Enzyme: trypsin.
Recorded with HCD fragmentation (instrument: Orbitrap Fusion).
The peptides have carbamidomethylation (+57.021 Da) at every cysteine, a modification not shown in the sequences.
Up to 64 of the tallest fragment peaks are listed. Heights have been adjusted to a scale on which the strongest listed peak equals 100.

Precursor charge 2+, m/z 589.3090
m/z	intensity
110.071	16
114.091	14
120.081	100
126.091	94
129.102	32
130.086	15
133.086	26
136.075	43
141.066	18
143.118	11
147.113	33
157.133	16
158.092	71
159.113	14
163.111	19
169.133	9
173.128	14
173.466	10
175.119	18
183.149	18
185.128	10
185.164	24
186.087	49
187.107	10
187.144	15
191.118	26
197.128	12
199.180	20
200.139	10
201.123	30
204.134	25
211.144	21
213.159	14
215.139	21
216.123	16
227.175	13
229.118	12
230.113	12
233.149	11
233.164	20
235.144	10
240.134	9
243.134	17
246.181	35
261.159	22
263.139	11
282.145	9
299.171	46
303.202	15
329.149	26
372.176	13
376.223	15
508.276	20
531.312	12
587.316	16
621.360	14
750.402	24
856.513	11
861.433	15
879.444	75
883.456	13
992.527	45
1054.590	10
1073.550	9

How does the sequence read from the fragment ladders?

From precursor m/z 589.3090 and charge 2+, the neutral mass comes to 1176.603 Da.

Here is the y series, read from the C-terminus and starting from water plus a proton (19.018):
y1 147.113: +128.095 = K
y2 246.181: +99.068 = V
y4 508.276: +262.095 = a gap that could be D + F, or M + M
y5 621.360: +113.084 = L/I
y6 750.402: +129.042 = E
y7 879.444: +129.042 = E
y8 992.527: +113.083 = L/I
Final y -> MH+: 185.08 = a gap that could be A + N, or G + Q

We read the b series from the N-terminus, starting from a proton (1.007):
b2 186.087: +185.080 = a gap that could be A + N, or G + Q
b3 299.171: +113.084 = L/I

That gives [185.080 Da]LEEL[262.095 Da]VK; these steps do not settle the rest. Read L as L or I.

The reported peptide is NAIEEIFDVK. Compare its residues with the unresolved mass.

185.080: NA, 185.080 by calculation
262.095: FD, 262.095 by calculation
The peptide's calculated mass is 1176.603 Da.

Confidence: secure, 99%
Annotation: imm F (120.081), y7 (879.444), a2 (158.092), b2 (186.087), b3 (299.171), y8 (992.527), y2 (246.181), y1 (147.113), y1-H2O (129.102), y6 (750.402), y4 (508.276), y7-H2O (861.433), y1-NH3 (130.086), y5 (621.360), internal IEE (372.176), b3-NH3 (282.145)